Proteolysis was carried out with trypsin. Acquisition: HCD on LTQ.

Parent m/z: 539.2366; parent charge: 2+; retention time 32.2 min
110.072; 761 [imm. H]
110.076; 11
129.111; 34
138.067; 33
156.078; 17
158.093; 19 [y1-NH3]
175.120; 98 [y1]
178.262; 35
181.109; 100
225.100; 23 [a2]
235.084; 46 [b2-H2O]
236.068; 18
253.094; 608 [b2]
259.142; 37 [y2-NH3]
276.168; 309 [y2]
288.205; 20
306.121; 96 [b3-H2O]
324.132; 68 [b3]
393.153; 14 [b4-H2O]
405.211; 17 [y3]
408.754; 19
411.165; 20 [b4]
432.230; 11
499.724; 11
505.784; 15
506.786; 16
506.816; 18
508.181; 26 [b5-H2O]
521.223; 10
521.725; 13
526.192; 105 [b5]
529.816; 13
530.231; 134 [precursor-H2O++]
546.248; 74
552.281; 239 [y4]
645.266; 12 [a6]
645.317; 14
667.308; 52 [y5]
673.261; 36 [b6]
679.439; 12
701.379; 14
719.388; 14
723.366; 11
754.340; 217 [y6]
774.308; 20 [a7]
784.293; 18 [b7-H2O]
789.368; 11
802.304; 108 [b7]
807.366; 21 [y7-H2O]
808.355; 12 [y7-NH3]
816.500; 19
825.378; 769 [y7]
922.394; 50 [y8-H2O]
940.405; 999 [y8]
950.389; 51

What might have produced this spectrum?
HDASDFETR
Conf.: 0.99

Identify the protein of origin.
Probable glutathione S-transferase protein (RHE_PB00095, Q2K220), residues 274 to 282.

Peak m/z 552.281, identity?
The annotation at m/z 552.281 is y4, which stands for the last 4 residues (FETR), charge 1+.